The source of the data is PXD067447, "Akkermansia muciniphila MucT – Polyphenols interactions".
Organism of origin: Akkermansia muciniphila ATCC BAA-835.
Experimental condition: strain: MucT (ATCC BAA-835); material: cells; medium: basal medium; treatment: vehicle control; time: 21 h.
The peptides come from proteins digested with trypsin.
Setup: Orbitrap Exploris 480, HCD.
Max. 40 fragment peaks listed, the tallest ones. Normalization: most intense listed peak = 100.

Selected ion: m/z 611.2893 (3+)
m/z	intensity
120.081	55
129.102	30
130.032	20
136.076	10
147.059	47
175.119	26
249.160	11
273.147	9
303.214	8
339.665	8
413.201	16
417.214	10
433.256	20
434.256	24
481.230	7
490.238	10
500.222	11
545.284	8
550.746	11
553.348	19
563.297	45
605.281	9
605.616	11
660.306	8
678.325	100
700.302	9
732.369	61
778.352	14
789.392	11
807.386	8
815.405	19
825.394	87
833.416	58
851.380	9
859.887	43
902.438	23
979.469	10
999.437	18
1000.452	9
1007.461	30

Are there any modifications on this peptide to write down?
Yes, it is modified: propionamide on C8.

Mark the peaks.
y(1): 175.119
y(2): 303.214
y(3): 434.256
y(4): 563.297
y(5): 678.325
y(5)^2+: 339.665
y(6): 825.394
y(6)^2+: 413.201
y(7): 999.437
y(7)^2+: 500.222
y(8)^2+: 550.746
y(11)^2+: 700.302
y(12)^2+: 778.352
y(13)^2+: 859.887
b(3): 433.256
b(6): 732.369
b(7): 833.416
b(7)^2+: 417.214
b(8): 1007.461
y(4)-H2O: 545.284
y(4)-H2O^2+: 273.147
y(6)-H2O: 807.386
y(13)-NH3^2+: 851.380
b(7)-H2O: 815.405
a(2): 249.160
a(8): 979.469
precursor-H2O^3+: 605.281
precursor-NH3^3+: 605.616
immonium F: 120.081
immonium Y: 136.076

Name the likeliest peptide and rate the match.
  IYRPSDTC(pam)FDEMKR	0.90

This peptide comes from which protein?
Histidinol dehydrogenase (Amuc_1714, B2UMH6), residues 3 to 16.

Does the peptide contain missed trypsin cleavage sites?
Missed cleavages: 1; C-terminal to K13.

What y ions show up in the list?
y1, y2, y3, y4, y5, y6, y7, y8, y11, y12 and y13.

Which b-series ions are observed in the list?
b3, b6, b7 and b8.